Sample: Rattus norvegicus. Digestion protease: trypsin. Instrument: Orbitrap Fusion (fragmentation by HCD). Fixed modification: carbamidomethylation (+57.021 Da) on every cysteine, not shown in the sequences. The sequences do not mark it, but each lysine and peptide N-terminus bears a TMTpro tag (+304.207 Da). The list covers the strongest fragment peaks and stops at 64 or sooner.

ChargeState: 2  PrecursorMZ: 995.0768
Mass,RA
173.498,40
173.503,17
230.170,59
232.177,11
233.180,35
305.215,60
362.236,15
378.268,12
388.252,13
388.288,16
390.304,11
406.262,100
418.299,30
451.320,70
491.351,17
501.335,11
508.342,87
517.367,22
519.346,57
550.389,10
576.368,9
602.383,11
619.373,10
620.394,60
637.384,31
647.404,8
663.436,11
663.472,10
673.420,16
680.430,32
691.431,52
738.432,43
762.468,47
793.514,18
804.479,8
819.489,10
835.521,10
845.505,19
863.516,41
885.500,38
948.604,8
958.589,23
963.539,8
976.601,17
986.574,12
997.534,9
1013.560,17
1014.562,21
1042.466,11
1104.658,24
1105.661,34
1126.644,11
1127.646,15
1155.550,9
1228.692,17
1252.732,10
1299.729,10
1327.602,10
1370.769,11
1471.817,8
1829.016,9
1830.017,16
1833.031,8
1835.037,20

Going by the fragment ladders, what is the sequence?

The precursor at m/z 995.0768 with charge 2+ has a neutral mass of 1988.139 Da.

Reading the y ions from the C-terminus, with water plus a proton (19.018) as the start:
y1 451.320: +432.302 = K(+304.21)
y2 508.342: +57.022 = G
y3 637.384: +129.042 = E
y4 738.432: +101.048 = T
y5 885.500: +147.068 = F
y6 1013.560: +128.060 = Q
y7 1126.644: +113.084 = L/I
Last y -> MH+ (whole peptide): 862.50 = a gap of unknown composition

Here is the b series, read from the N-terminus and starting from a proton (1.007):
b1 406.262: +405.255 = T with the terminal +304.21
b2 519.346: +113.084 = L/I
b3 620.394: +101.048 = T
b4 691.431: +71.037 = A
b5 762.468: +71.037 = A
b6 863.516: +101.048 = T
b7 976.601: +113.085 = L/I
b8 1104.658: +128.057 = Q

The peptide that matches is TITAATLQFTEGK, with a calculated mass of 1988.144 Da. The mass differences alone cannot distinguish L from I.

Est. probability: 99%
Assignments: 451.320 is y1; 508.342 is y2; 637.384 is y3; 738.432 is y4; 885.500 is y5; 1013.560 is y6; 1126.644 is y7; 406.262 is b1; 519.346 is b2; 620.394 is b3; 691.431 is b4; 762.468 is b5; 863.516 is b6; 976.601 is b7; 1104.658 is b8; 619.373 is y3-H2O; 501.335 is b2-H2O; 602.383 is b3-H2O; 673.420 is b4-H2O; 845.505 is b6-H2O; 958.589 is b7-H2O; 378.268 is a1; 491.351 is a2; 663.436 is a4; 835.521 is a6; 948.604 is a7; 986.574 is precursor-NH3^2; 305.215 is tag ion; 1014.562 is y6 13C; 1127.646 is y7 13C